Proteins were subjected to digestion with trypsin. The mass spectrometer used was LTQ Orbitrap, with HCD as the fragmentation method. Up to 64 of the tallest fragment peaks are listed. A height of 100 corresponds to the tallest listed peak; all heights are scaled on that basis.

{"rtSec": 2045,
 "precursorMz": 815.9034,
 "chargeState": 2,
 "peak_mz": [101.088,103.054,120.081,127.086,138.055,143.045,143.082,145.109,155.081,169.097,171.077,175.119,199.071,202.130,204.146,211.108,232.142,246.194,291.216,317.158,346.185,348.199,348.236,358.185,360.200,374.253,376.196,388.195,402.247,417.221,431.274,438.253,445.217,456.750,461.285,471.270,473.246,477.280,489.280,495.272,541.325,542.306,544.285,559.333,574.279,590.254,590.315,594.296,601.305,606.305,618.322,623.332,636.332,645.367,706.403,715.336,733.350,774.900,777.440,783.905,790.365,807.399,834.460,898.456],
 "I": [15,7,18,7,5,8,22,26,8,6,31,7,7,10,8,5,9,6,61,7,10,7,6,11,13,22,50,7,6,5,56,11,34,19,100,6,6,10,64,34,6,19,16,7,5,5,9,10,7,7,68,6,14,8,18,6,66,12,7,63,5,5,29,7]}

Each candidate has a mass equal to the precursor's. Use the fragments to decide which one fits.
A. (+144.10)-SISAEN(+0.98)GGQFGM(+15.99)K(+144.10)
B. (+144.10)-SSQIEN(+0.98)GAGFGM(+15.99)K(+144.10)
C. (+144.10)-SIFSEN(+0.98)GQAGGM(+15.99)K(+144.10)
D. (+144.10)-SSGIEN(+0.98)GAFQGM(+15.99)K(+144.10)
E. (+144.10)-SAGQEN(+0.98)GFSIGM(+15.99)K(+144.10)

D, (+144.10)-SSGIEN(+0.98)GAFQGM(+15.99)K(+144.10). How many b and y ions does each candidate match? 4 for A, 4 for B, 6 for C, 11 for D and 5 for E.

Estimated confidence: 99%
Fragment ions:
291.216 → y(1)
438.253 → y(2)
495.272 → y(3)
623.332 → y(4)
898.456 → y(7)
232.142 → b(1)
376.196 → b(3)
489.280 → b(4)
618.322 → b(5)
733.350 → b(6)
790.365 → b(7)
374.253 → y(2)-CH4SO
431.274 → y(3)-CH4SO
559.333 → y(4)-CH4SO
606.305 → y(4)-NH3
706.403 → y(5)-CH4SO
777.440 → y(6)-CH4SO
834.460 → y(7)-CH4SO
358.185 → b(3)-H2O
471.270 → b(4)-H2O
715.336 → b(6)-H2O
204.146 → a(1)
348.199 → a(3)
461.285 → a(4)
783.905 → parent-CH4SO^2
120.081 → imm(F)
145.109 → whole tag